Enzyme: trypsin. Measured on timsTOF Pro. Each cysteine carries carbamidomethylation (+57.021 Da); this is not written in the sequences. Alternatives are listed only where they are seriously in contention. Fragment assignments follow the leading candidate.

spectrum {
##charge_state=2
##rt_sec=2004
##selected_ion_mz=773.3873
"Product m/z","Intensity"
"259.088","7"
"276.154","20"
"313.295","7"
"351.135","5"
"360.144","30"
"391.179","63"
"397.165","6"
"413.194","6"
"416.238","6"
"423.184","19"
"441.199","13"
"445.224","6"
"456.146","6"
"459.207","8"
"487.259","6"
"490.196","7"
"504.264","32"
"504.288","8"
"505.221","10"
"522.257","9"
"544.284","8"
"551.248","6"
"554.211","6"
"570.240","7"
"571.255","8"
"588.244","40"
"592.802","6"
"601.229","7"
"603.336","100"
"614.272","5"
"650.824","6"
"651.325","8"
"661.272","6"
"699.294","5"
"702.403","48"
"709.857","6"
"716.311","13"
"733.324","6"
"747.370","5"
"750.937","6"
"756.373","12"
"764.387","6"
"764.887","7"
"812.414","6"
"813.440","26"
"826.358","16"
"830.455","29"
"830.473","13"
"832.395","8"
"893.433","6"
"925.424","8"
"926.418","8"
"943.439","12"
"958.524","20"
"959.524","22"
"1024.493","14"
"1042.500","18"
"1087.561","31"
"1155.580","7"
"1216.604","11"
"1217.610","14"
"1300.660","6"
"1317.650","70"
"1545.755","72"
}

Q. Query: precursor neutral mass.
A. Taking the proton mass 1.00728 off the m/z and then multiplying by 2 gives 1544.760 Da.

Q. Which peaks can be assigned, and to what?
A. 276.15 -> y2, 391.18 -> y3, 441.20 -> b4-H2O, 459.21 -> b4, 504.26 -> y4, 544.28 -> y9++, 570.24 -> b5-H2O, 588.24 -> b5, 603.34 -> y5, 650.82 -> y11-NH3++, 651.33 -> y11-NH3++ isotope, 699.29 -> b6-NH3, 702.40 -> y6, 716.31 -> b6, 764.39 -> prec-H2O++, 764.89 -> prec-NH3++, 813.44 -> y7-NH3, 826.36 -> b7-H2O, 830.46 -> y7, 925.42 -> b8-H2O, 926.42 -> b8-NH3, 943.44 -> b8, 958.52 -> y8, 959.52 -> y8 isotope, 1024.49 -> b9-H2O, 1042.50 -> b9, 1087.56 -> y9, 1155.58 -> b10, 1216.60 -> y10, 1217.61 -> y10 isotope, 1317.65 -> y11, 1545.76 -> prec

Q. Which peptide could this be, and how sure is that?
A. EVTEEQQVVIDEK
How sure: 99%